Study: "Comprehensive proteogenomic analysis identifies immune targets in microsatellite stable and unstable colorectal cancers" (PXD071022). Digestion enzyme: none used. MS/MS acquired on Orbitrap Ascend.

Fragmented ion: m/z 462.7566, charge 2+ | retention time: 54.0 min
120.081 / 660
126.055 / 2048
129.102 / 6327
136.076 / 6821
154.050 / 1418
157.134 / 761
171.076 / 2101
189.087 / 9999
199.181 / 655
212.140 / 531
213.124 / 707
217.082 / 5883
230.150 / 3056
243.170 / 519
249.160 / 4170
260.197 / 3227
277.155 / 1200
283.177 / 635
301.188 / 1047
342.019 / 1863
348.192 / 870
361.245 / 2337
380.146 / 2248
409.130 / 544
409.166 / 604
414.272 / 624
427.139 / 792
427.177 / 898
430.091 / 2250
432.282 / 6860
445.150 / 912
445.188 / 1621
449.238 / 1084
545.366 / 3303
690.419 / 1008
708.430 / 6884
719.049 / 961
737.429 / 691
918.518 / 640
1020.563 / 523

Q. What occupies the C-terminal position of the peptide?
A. Leucine or isoleucine (L/I)

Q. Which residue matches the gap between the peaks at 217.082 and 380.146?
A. With a residue mass of 163.063, tyrosine (Y) matches the gap of 163.064.

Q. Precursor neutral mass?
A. The value is 923.499 Da, the product of (m/z − 1.00728) and 2.

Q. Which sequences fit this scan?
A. SEYIATKI (0.99)

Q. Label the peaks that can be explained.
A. y_2 = 260.197, y_3 = 361.245, y_4 = 432.282, y_5 = 545.366, y_6 = 708.430, b_2 = 217.082, b_3 = 380.146, y_2-17 = 243.170, y_4-18 = 414.272, y_6-18 = 690.419, a_2 = 189.087, internal-TK-18 = 212.140, internal-TK = 230.150, internal-YI-28 = 249.160, internal-YI = 277.155, internal-ATK-18 = 283.177, internal-ATK = 301.188, internal-YIA = 348.192, internal-YIAT = 449.238, Y immonium = 136.076

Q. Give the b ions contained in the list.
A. b2 and b3.

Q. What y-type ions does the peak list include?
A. y2, y3, y4, y5 and y6.

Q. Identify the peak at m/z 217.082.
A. It is b_2 at m/z 217.082: the first 2 residues (SE), charge 1+.

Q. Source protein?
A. DNA mismatch repair protein Msh2 (MSH2, P43246), residues 767 to 774.